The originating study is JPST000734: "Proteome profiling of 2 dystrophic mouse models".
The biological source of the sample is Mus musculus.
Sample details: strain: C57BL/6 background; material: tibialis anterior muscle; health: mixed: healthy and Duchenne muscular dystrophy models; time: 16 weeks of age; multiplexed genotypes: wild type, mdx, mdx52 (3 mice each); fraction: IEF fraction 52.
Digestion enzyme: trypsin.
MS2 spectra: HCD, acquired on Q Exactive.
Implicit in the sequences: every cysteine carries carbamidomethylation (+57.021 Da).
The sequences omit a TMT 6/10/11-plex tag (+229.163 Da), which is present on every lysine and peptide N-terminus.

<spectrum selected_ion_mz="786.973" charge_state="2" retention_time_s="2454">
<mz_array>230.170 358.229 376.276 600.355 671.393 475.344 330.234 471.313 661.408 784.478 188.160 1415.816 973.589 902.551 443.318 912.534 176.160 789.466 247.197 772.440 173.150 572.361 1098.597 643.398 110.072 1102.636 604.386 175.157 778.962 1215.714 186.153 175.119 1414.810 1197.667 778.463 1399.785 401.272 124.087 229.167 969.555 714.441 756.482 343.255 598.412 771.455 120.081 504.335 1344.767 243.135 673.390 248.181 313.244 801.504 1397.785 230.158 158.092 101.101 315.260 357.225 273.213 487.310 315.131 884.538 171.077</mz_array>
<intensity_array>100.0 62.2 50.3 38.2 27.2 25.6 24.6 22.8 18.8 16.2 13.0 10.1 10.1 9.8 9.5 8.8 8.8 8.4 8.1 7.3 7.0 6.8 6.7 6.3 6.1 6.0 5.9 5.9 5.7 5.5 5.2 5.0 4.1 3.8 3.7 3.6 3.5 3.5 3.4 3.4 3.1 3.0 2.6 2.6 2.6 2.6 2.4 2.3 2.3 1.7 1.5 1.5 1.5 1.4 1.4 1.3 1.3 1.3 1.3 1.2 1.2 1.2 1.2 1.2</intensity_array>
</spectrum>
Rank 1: QIEALQGEVK
Reliability: 0.99
Elemental formula: C64[13C]8H123N15[15N]2O21
Monoisotopic mass: 1571.9289 Da
Share of listed intensity explained: 81%
Bond coverage: 9 of 9
Organism: Mus musculus
Precursor neutral mass: 1571.931 Da
Order not fixed by the main ion series: none
Matched peaks: 230.170 = whole tag, 243.135 = int. IE, 315.131 = int. QGE, 330.234 = a(1), 358.229 = b(1), 376.276 = y(1), 443.318 = a(2), 471.313 = b(2), 475.344 = y(2), 572.361 = a(3), 600.355 = b(3), 604.386 = y(3), 643.398 = y(4)-H2O, 661.408 = y(4), 671.393 = b(4), 756.482 = a(5), 771.455 = y(5)-H2O, 772.440 = y(5)-NH3, 778.463 = parent-NH3 2+, 778.962 = parent-NH3 2+ isotope, 784.478 = b(5), 789.466 = y(5), 884.538 = y(6)-H2O, 902.551 = y(6), 912.534 = b(6), 969.555 = b(7), 973.589 = y(7), 1098.597 = b(8), 1102.636 = y(8), 1197.667 = b(9), 1215.714 = y(9)